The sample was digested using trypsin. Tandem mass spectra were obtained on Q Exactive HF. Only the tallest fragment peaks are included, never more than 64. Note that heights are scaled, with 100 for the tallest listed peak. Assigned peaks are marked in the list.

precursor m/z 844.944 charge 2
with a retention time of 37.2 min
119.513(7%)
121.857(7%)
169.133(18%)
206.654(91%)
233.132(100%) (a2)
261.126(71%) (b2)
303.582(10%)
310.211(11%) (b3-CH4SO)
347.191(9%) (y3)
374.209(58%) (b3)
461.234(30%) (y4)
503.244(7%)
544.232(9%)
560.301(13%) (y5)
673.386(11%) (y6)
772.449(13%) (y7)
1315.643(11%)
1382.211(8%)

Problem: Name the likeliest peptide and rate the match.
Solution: M(ox)LLEGEEVVIVNAEK
Estimated confidence: 99%